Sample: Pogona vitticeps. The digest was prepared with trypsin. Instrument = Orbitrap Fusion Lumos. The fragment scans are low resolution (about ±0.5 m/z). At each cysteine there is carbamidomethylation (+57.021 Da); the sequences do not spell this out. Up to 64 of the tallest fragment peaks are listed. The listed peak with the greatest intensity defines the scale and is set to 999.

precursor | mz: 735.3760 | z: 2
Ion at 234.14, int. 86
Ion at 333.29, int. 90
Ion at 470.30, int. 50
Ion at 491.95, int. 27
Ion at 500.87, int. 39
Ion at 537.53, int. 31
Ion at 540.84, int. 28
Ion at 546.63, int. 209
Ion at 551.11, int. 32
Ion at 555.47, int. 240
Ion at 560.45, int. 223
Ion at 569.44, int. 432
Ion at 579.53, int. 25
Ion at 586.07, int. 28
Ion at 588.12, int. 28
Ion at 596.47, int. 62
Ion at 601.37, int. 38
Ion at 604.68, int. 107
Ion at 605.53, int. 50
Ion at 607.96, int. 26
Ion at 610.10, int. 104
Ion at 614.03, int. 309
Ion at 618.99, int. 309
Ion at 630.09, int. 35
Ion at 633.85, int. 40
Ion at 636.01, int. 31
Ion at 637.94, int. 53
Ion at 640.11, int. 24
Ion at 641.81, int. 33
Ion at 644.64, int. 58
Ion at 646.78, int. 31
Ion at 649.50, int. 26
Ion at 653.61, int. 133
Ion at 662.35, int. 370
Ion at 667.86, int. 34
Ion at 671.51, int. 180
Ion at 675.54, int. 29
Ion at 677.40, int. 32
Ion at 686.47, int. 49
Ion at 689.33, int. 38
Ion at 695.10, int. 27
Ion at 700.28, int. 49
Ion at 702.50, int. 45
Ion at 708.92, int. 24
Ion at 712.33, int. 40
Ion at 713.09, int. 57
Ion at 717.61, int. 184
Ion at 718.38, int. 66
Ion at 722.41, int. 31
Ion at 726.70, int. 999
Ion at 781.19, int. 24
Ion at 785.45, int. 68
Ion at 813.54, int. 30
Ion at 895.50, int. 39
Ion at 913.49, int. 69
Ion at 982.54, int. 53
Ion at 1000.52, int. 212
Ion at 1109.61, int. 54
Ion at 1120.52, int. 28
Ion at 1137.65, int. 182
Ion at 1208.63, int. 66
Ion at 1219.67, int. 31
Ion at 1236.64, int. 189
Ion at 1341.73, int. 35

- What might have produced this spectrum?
  * QDASRVQQSHVSK (confidence 0.99)

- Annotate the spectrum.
  234.14: y2 | 333.29: y3 | 470.30: y4 | 560.45: b10-H2O++ | 569.44: b10++ or y10-H2O++ | 614.03: y11++ | 618.99: b11++ | 662.35: b12++ or y12-H2O++ | 671.51: y12++ | 726.70: p-H2O++ | 785.45: b7 | 813.54: y7 | 913.49: b8 | 982.54: b9-H2O | 1000.52: b9 | 1109.61: a10 | 1120.52: b10-NH3 | 1137.65: b10 or y10-H2O | 1219.67: b11-NH3 | 1236.64: b11 | 1341.73: y12

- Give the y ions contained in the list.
  y2, y3, y4, y7, y11 and y12.